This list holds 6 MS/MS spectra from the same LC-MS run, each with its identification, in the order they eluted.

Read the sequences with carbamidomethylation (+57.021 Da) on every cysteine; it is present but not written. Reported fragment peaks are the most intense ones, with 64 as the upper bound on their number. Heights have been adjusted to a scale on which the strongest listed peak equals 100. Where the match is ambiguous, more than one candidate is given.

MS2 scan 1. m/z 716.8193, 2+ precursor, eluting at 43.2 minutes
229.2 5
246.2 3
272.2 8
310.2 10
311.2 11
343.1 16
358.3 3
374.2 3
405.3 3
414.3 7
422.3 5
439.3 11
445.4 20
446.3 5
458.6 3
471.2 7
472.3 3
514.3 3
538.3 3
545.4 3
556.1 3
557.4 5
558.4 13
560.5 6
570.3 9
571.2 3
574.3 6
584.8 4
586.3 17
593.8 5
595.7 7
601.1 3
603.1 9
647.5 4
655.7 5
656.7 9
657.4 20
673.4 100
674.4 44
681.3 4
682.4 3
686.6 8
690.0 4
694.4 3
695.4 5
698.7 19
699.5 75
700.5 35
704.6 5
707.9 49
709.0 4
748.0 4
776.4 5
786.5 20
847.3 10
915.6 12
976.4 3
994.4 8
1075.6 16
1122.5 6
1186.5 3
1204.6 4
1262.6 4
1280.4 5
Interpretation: LDECEEAFQGTK[+6.0201]
P(correct): 99%
Mods: a heavy SILAC label on K12
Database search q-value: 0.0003
Taxon: Mus musculus
Neutral mass: 1431.624 Da
Assigned peaks:
707.9: parent-H2O^2
657.4: y(6)
786.5: y(7)
586.3: y(5)
1075.6: y(9)
915.6: y(8)
439.3: y(4)
311.2: y(3)
847.3: b(7)
603.1: y(10)^2
994.4: b(8)
1122.5: b(9)
776.4: b(6)
422.3: y(4)-NH3
229.2: b(2)
1204.6: y(10)
1262.6: b(11)-H2O
538.3: y(9)^2
1186.5: y(10)-H2O
976.4: b(8)-H2O
358.3: b(3)

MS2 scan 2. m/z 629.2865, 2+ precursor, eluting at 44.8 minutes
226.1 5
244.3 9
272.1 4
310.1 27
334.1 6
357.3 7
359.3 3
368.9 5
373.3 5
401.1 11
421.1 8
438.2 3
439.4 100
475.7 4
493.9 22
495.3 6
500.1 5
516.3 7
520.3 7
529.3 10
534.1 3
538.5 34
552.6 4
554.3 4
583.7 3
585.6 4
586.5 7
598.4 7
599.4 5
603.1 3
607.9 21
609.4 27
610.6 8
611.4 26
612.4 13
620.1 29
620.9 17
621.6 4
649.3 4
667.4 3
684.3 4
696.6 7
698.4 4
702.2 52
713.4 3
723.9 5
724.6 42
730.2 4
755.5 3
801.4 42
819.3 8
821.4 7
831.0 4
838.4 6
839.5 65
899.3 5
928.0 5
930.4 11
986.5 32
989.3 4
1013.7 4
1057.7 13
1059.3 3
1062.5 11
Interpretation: EAAFDDAVEER[+6.0201]
P(correct): 99%
Mods: a heavy SILAC label on R11
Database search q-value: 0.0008
Taxon: Mus musculus
Neutral mass: 1256.558 Da
Assigned peaks:
439.4: y(3)
839.5: y(7)
724.6: y(6)
801.4: b(8)-H2O
538.5: y(4)
986.5: y(8)
609.4: y(5)
310.1: y(2)
493.9: y(8)^2
1057.7: y(9)
930.4: b(9)-H2O
401.1: b(4)-H2O
529.3: y(9)^2
244.3: a(3)
516.3: b(5)-H2O
272.1: b(3)
649.3: b(6)

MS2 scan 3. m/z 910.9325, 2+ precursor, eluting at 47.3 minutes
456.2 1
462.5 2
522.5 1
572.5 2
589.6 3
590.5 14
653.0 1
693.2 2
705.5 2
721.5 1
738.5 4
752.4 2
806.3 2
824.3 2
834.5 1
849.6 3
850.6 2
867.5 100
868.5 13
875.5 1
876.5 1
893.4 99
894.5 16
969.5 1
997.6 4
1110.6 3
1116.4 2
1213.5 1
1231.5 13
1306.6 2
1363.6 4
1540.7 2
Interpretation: EAAGEGPVLYEDPPDQK[+6.0201]
P(correct): 90%
Mods: a heavy SILAC label on K17
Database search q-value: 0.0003
Taxon: Mus musculus
Neutral mass: 1819.850 Da
Assigned peaks:
590.5: y(5)
1231.5: b(12)
997.6: y(8)
1363.6: y(12)
1110.6: y(9)
693.2: b(8)-H2O
1540.7: b(15)
806.3: b(9)-H2O
969.5: b(10)-H2O
1213.5: b(12)-H2O

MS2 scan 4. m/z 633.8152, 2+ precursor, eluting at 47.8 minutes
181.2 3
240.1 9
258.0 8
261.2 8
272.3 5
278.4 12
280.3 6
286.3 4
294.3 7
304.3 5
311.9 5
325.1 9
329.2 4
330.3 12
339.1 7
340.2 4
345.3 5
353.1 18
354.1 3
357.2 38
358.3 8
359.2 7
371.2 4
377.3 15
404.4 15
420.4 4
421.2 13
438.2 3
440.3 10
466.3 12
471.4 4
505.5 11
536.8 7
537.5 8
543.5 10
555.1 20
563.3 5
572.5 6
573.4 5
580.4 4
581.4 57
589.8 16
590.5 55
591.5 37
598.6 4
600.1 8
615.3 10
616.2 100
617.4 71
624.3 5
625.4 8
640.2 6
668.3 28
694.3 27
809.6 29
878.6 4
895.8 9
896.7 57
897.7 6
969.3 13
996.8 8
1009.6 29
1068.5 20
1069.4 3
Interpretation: EQISDIDDAVR[+6.0201]
P(correct): 99%
Mods: a heavy SILAC label on R11
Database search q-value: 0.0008
Taxon: Mus musculus
Neutral mass: 1265.616 Da
Assigned peaks:
896.7: y(8)
581.4: y(5)
1009.6: y(9)
809.6: y(7)
668.3: b(6)-H2O
694.3: y(6)
1068.5: b(10)-H2O
353.1: b(3)-H2O
466.3: y(4)
505.5: y(9)^2
440.3: b(4)-H2O
240.1: b(2)-H2O
280.3: y(2)
897.7: y(8)+i
563.3: y(5)-H2O
878.6: y(8)-H2O
371.2: b(3)
181.2: y(1)

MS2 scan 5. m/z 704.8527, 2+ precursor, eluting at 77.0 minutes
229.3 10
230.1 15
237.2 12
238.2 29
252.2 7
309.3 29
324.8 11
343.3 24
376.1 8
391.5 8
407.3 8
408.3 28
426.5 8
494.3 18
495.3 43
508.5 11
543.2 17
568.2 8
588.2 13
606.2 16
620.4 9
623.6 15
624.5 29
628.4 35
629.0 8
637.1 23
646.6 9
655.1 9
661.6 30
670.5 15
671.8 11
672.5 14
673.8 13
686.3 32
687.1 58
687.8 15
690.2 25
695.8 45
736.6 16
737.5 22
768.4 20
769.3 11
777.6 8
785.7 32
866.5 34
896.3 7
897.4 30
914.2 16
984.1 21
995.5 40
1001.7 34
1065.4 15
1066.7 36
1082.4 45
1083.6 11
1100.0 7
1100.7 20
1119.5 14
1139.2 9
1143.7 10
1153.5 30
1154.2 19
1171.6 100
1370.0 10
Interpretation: DNLAEELESVAGR[+6.0201]
P(correct): 99%
Mods: a heavy SILAC label on R13
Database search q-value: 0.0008
Taxon: Mus musculus
Neutral mass: 1407.691 Da
Assigned peaks:
1171.6: b(11)
695.8: parent-H2O^2
495.3: y(5)
995.5: y(9)
1066.7: y(10)
866.5: y(8)
1001.7: b(9)
785.7: b(7)
624.5: y(6)
309.3: y(3)
238.2: y(2)
408.3: y(4)
343.3: b(3)
737.5: y(7)
1100.7: b(10)
768.4: b(7)-NH3
543.2: b(5)
230.1: b(2)
672.5: b(6)
769.3: b(7)-NH3+i
896.3: b(8)-H2O

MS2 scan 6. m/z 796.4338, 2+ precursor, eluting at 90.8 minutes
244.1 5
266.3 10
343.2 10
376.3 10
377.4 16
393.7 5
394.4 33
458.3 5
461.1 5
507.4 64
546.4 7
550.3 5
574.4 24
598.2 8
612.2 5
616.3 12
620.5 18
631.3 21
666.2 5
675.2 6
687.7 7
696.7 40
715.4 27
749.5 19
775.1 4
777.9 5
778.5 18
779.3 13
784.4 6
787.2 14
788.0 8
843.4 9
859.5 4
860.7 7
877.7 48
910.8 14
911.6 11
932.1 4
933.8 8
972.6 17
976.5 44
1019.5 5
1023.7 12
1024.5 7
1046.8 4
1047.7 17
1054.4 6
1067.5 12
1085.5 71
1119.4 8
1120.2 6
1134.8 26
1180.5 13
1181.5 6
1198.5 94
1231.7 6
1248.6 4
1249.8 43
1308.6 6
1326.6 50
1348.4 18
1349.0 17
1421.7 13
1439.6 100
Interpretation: DQVDSAVQELLQLK[+6.0201]
P(correct): 99%
Mods: a heavy SILAC label on K14
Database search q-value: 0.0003
Taxon: Mus musculus
Neutral mass: 1590.853 Da
Assigned peaks:
1439.6: b(13)
1198.5: b(11)
1085.5: b(10)
507.4: y(4)
1326.6: b(12)
877.7: y(7)
976.5: y(8)
1249.8: y(11)
394.4: y(3)
715.4: b(7)
1134.8: y(10)
749.5: y(6)
620.5: y(5)
972.6: b(9)
1047.7: y(9)
1349.0: y(12)
377.4: y(3)-NH3
1180.5: b(11)-H2O
1421.7: b(13)-H2O
616.3: b(6)
1067.5: b(10)-H2O
343.2: b(3)
266.3: y(2)
376.3: y(3)-H2O
843.4: b(8)
598.2: b(6)-H2O
860.7: y(7)-NH3
675.2: y(12)^2
1308.6: b(12)-H2O
1231.7: y(11)-H2O
458.3: b(4)
666.2: y(12)-H2O^2
244.1: b(2)
859.5: y(7)-H2O

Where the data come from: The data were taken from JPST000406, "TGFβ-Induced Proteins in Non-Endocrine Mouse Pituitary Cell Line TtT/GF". Sample origin: Mus musculus. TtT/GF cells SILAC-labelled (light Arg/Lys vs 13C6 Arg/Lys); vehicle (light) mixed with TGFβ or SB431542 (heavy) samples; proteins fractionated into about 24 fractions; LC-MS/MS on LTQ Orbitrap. Conditions of this sample: strain: TtT/GF; material: cultured cells; silac mix: vehicle (light) and TGFβ (heavy); fraction: fraction 1. Digested with trypsin. Acquisition was done on LTQ Orbitrap. Fragment tolerance: 0.5 m/z.